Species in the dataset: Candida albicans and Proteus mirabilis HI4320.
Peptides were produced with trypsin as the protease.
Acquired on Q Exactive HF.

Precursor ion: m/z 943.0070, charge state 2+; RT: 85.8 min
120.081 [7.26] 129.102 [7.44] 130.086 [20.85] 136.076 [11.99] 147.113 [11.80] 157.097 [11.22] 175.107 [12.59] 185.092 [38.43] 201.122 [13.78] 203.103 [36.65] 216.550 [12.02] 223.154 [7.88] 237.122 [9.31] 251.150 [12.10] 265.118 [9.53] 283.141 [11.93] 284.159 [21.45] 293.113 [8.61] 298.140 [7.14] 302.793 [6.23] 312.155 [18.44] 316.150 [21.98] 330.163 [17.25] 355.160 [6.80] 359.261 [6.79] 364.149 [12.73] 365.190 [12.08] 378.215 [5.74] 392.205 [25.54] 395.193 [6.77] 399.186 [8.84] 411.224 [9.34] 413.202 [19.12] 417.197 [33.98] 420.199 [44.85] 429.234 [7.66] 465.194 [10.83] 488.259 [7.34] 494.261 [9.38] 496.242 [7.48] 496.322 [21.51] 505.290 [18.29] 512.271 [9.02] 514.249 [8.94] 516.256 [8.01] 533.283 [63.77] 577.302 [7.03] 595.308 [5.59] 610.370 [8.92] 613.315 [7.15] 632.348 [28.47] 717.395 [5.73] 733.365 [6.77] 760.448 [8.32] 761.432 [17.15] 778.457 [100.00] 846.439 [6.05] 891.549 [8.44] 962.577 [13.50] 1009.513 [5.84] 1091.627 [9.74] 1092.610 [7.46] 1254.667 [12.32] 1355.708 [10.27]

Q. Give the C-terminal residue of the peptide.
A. K (lysine).

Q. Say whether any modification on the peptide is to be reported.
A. Modifications to report: none.

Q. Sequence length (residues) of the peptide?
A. Number of residues: 17.

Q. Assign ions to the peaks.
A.
129.102	y1-H2O
130.086	y1-NH3
136.076	imm Y
147.113	y1
175.107	a2
185.092	b2-H2O
201.122	internal TV
203.103	b2
223.154	internal HI-CO
237.122	internal TY-CO
251.150	internal HI
265.118	internal TY
283.141	internal PAN
284.159	b3-H2O
293.113	internal YE
298.140	internal TVD-H2O
312.155	internal DLT-H2O
316.150	internal TVD
330.163	internal DLT
359.261	y3
364.149	internal YEA
365.190	internal NHI
399.186	b4-H2O
411.224	internal EAIP
417.197	b4
420.199	internal PANH
429.234	internal TVDL
465.194	internal TYEA
496.322	y4
512.271	b5-H2O
533.283	internal PANHI
610.370	y5
613.315	b6-H2O
632.348	internal PANHIV
761.432	y7-NH3
778.457	y7
891.549	y8
962.577	y9
1091.627	y10
1254.667	y11
1355.708	y12

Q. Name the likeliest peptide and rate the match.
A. TTVDLTYEAIPANHIVK (prob. 0.99)

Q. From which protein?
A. Cytosol non-specific dipeptidase (pepD, B4EUU6, Proteus mirabilis), residues 188 to 204.

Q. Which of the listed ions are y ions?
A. y1, y3, y4, y5, y7, y8, y9, y10, y11 and y12.

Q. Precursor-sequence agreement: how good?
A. With a calculated m/z of 943.0069, the error comes to +0.1 ppm.